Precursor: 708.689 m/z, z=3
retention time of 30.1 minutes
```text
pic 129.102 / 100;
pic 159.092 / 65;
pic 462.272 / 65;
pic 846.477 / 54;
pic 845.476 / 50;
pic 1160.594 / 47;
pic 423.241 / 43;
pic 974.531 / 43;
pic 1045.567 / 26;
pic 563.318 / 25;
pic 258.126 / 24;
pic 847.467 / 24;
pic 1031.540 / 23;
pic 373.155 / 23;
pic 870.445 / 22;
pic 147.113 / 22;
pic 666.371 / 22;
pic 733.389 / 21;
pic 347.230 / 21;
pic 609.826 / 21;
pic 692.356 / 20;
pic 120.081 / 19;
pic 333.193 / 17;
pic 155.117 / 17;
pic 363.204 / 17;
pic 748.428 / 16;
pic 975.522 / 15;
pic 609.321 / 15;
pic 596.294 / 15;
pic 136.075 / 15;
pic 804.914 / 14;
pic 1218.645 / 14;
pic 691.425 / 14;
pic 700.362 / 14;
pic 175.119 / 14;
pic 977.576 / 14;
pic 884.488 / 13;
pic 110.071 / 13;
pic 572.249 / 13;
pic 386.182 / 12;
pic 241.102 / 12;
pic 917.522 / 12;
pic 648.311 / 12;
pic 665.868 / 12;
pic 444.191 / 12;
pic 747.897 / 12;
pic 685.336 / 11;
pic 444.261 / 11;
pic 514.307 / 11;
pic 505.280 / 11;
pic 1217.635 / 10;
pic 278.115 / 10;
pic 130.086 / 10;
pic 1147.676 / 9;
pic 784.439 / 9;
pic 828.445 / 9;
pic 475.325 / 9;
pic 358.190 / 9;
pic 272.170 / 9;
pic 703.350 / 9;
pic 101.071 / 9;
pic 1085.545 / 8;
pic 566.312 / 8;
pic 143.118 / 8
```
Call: AGAWMNYLSVGEPPHGGKPR, probability 0.99
Elemental formula: C95H142N28O26S | Theoretical neutral mass: 2123.0371 Da | Bonds covered: 10 of 19 | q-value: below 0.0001 | Source protein: oligopeptidase A (Amuc_2167, B2UPU6) | Protein positions: 438-457 | Taxon: Akkermansia muciniphila | Residues whose order the peaks leave open: A1-W4, M5-Y7, S9-V10, P14-H15, G16-K18
Fragment matches:
```text
pic 129.102 / 100 unassigned;
pic 159.092 / 65 immonium W;
pic 462.272 / 65 unassigned;
pic 846.477 / 54 y8 iso1;
pic 845.476 / 50 y8;
pic 1160.594 / 47 unassigned;
pic 423.241 / 43 y8^2;
pic 974.531 / 43 y9;
pic 1045.567 / 26 unassigned;
pic 563.318 / 25 unassigned;
pic 258.126 / 24 unassigned;
pic 847.467 / 24 unassigned;
pic 1031.540 / 23 y10;
pic 373.155 / 23 unassigned;
pic 870.445 / 22 unassigned;
pic 147.113 / 22 unassigned;
pic 666.371 / 22 unassigned;
pic 733.389 / 21 unassigned;
pic 347.230 / 21 unassigned;
pic 609.826 / 21 y12^2 iso1;
pic 692.356 / 20 unassigned;
pic 120.081 / 19 unassigned;
pic 333.193 / 17 unassigned;
pic 155.117 / 17 unassigned;
pic 363.204 / 17 unassigned;
pic 748.428 / 16 y7;
pic 975.522 / 15 unassigned;
pic 609.321 / 15 y12^2;
pic 596.294 / 15 unassigned;
pic 136.075 / 15 immonium Y;
pic 804.914 / 14 unassigned;
pic 1218.645 / 14 y12 iso1;
pic 691.425 / 14 unassigned;
pic 700.362 / 14 unassigned;
pic 175.119 / 14 y1;
pic 977.576 / 14 unassigned;
pic 884.488 / 13 unassigned;
pic 110.071 / 13 immonium H;
pic 572.249 / 13 unassigned;
pic 386.182 / 12 b4;
pic 241.102 / 12 unassigned;
pic 917.522 / 12 unassigned;
pic 648.311 / 12 unassigned;
pic 665.868 / 12 y13^2;
pic 444.191 / 12 unassigned;
pic 747.897 / 12 unassigned;
pic 685.336 / 11 unassigned;
pic 444.261 / 11 unassigned;
pic 514.307 / 11 y5;
pic 505.280 / 11 unassigned;
pic 1217.635 / 10 y12;
pic 278.115 / 10 unassigned;
pic 130.086 / 10 unassigned;
pic 1147.676 / 9 unassigned;
pic 784.439 / 9 unassigned;
pic 828.445 / 9 y8-17;
pic 475.325 / 9 unassigned;
pic 358.190 / 9 a4;
pic 272.170 / 9 y2;
pic 703.350 / 9 unassigned;
pic 101.071 / 9 a2;
pic 1085.545 / 8 unassigned;
pic 566.312 / 8 unassigned;
pic 143.118 / 8 unassigned
```

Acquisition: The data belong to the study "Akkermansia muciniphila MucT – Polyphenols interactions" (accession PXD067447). The sample was taken from Akkermansia muciniphila ATCC BAA-835. Conditions of this sample: strain: MucT (ATCC BAA-835); material: cells; medium: basal medium; treatment: vehicle control; time: 12 h. Proteins were digested with trypsin. The measurements used Orbitrap Exploris 480 as the mass spectrometer and HCD for fragmentation.